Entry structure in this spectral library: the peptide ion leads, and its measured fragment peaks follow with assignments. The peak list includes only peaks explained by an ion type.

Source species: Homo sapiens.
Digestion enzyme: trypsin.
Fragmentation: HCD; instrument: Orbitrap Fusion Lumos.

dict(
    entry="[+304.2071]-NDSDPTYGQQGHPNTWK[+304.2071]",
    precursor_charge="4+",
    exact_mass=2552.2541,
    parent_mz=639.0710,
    ms2=[(110.0715,9,"immonium H"),(451.3206,38,"y1"),(466.2700,7,"y5-H2O^2+"),(475.2754,16,"y5^2+"),(543.8052,7,"y6^2+"),(572.3159,7,"y7^2+"),(627.8329,8,"y8-NH3^2+"),(636.3431,14,"y8^2+"),(637.4001,25,"y2"),(720.3751,7,"y10-NH3^2+"),(728.8848,44,"y10^2+"),(738.4474,23,"y3"),(852.4890,11,"y4"),(949.5424,100,"y5")]
)
ID confidence: 99%

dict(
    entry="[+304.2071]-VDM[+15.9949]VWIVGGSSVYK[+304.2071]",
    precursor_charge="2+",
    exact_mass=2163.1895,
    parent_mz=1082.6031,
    ms2=[(305.2143,26,"cleaved tag"),(376.2879,23,"a1"),(404.2829,35,"b1"),(451.3207,70,"y1"),(519.3104,63,"b2"),(602.3460,28,"b3-CH4SO"),(614.3838,79,"y2"),(666.3455,31,"b3"),(701.4159,38,"b4-CH4SO"),(713.4523,16,"y3"),(737.4183,15,"a4"),(747.4037,15,"b4-H2O"),(765.4142,49,"b4"),(800.4841,26,"y4"),(887.4983,45,"b5-CH4SO"),(923.4991,14,"a5"),(944.5373,22,"y6"),(951.4925,43,"b5"),(983.5468,12,"y7-H2O"),(1000.5784,36,"b6-CH4SO"),(1001.5591,100,"y7"),(1036.5789,9,"a6"),(1050.6021,94,"p-CH4SO^2+"),(1064.5789,38,"b6"),(1099.6471,43,"b7-CH4SO"),(1100.6271,70,"y8"),(1163.6444,24,"b7"),(1213.7085,46,"y9"),(1399.7881,40,"y10"),(1581.8954,14,"y12-CH4SO"),(1649.8773,10,"b13-CH4SO"),(1696.9149,17,"y13-CH4SO")]
)
ID confidence: 99%

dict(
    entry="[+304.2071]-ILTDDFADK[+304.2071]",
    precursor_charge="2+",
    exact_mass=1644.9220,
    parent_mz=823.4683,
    ms2=[(305.2140,26,"cleaved tag"),(390.3030,41,"a1"),(418.2985,100,"b1"),(451.3196,76,"y1"),(531.3829,39,"b2"),(566.3456,37,"y2"),(637.3846,27,"y3"),(747.4559,39,"b4"),(784.4517,47,"y4"),(814.4645,16,"p-H2O^2+"),(862.4840,53,"b5"),(899.4786,29,"y5"),(1009.5519,23,"b6"),(1014.5031,16,"y6"),(1080.5873,29,"b7"),(1115.5527,31,"y7"),(1195.6144,48,"b8"),(1228.6329,47,"y8")]
)
ID confidence: 99%

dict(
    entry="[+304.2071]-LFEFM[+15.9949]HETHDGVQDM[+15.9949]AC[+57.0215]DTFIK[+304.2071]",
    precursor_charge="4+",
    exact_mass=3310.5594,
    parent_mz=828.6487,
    ms2=[(120.0807,13,"immonium F"),(305.2140,10,"cleaved tag"),(359.1016,9,"int. C[+57.0215]DT-H2O"),(377.1121,9,"int. C[+57.0215]DT"),(418.2985,11,"b1"),(451.3197,100,"y1"),(564.4036,69,"y2"),(669.6458,33,"b14^3+"),(694.4090,12,"b3"),(711.4717,28,"y3"),(718.6577,12,"b15^3+"),(804.3768,9,"b10^2+"),(812.5192,16,"y4"),(882.4221,14,"b12^2+"),(927.5476,12,"y5"),(946.4518,12,"b13^2+"),(1003.9643,14,"b14^2+")]
)
ID confidence: 99%